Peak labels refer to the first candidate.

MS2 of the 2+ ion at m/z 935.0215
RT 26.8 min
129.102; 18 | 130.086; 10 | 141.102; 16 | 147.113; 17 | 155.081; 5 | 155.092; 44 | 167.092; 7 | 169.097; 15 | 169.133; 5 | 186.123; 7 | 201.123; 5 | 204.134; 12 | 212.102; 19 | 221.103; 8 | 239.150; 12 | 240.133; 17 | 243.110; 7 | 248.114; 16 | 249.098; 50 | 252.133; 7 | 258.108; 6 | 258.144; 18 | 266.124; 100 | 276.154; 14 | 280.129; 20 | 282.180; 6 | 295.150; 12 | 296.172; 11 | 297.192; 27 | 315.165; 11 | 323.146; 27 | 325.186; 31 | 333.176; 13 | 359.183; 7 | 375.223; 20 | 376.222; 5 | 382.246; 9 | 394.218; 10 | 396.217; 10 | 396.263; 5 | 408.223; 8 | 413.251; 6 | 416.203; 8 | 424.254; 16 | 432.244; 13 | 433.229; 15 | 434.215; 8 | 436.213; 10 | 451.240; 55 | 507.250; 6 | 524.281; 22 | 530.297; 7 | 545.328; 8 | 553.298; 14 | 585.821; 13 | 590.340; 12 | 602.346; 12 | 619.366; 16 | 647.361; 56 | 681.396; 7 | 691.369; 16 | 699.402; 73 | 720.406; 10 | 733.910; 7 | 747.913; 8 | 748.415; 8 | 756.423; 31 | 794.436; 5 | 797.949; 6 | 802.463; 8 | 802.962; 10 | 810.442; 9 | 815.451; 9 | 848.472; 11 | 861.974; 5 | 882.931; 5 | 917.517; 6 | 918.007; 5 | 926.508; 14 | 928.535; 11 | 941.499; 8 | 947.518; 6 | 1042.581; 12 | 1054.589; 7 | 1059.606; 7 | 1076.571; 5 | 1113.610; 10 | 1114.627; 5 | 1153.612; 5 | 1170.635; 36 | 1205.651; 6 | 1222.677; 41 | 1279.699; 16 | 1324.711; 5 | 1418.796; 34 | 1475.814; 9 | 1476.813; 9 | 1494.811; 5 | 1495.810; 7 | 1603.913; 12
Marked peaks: 147.113 y1 | 276.154 y2 | 375.223 y3 | 545.328 y5 | 602.346 y6 | 699.402 y7 | 941.499 y9 | 1054.589 y10 | 1222.677 y12 | 1418.796 y14 | 1603.913 y15 | 802.463 y15++ | 266.124 b2 | 451.240 b3 | 647.361 b5 | 815.451 b7 | 928.535 b8 | 1042.581 b9 | 1170.635 b10 | 585.821 b10++ | 1324.711 b12 | 691.369 b13++ | 1494.811 b14 | 747.913 b14++ | 861.974 b16++ | 129.102 y1-H2O | 130.086 y1-NH3 | 258.144 y2-H2O | 681.396 y7-H2O | 1205.651 y12-NH3 | 248.114 b2-H2O | 249.098 b2-NH3 | 433.229 b3-H2O | 434.215 b3-NH3 | 1153.612 b10-NH3 | 1476.813 b14-H2O | 619.366 a5 | 926.508 prec-NH3++ | 141.102 int(PA-CO) | 155.081 int(PG) | 169.097 int(PA) | 212.102 int(PGG) | 243.110 int(NQ) | 282.180 int(PAL) | 325.186 int(PGGI) | 382.246 int(K[Carbamidomethyl]PV) | 424.254 int(PGGIV) | 524.281 int(PALNQ) | 553.298 int(PGGIVE) | 748.415 b14++ isotope | 802.962 y15++ isotope | 1495.810 b14 isotope
Hits:
- HQK[Carbamidomethyl]PVPALNQPGGIVEK (medium)
Measured neutral mass: 1868.028 Da

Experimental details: The sample was prepared from Escherichia coli. Proteolytic enzyme: trypsin. Spectra were acquired by HCD fragmentation; the instrument was Q Exactive.